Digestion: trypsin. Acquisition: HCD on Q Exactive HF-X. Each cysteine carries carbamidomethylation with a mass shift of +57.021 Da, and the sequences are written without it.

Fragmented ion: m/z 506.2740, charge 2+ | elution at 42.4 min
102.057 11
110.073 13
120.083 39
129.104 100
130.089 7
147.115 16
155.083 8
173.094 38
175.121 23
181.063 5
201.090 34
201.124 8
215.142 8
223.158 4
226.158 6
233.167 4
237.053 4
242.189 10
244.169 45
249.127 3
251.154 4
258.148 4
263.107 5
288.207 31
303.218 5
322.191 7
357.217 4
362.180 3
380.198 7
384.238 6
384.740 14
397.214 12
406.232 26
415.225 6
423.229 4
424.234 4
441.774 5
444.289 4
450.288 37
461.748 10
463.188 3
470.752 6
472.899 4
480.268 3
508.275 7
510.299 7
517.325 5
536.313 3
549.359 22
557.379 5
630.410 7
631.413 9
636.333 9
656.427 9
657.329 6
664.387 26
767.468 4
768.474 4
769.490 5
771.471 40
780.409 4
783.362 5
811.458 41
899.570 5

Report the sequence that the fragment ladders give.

The precursor has m/z 506.2740 and charge 2+, which gives a neutral mass of 1010.533 Da.

y series, read from the C-terminus, beginning at water plus a proton (19.018):
y1 175.121: +156.103 = R
y2 303.218: +128.097 = K
y3 450.288: +147.070 = F
y4 549.359: +99.071 = V
y5 664.387: +115.028 = D
y6 811.458: +147.071 = F
Delta (MH+ - last y): 200.08 = tentatively A + E, order unknown

In the b series, reading runs from the N-terminus and begins at a proton (1.007):
b2 201.090: +200.083 = tentatively A + E, order unknown
b4 463.188: +262.098 = tentatively D + F, or M + M, order unknown

These steps get as far as (200.083 Da)FDVFKR, leaving the gaps open.

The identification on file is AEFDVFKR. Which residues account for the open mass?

The gap of 200.083 is AE, calculated 200.080.
Its calculated mass is 1010.519 Da, and the precursor gives 1010.533.

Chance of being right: 99%
Peak assignments:
  102.057 Imm-E
  120.083 Imm-F
  173.094 a2
  175.121 y1
  201.090 b2
  303.218 y2
  406.232 y6++
  450.288 y3
  461.748 y7-H2O++
  463.188 b4
  470.752 y7++
  549.359 y4
  664.387 y5
  811.458 y6
Probably co-isolated: LKDVLSIPK, 2+, precursor 506.83. Ions: y1 147.115, b2 242.189, y2 244.169, b3 357.217, y4 444.289, b7 769.490, y7 771.471, y8 899.570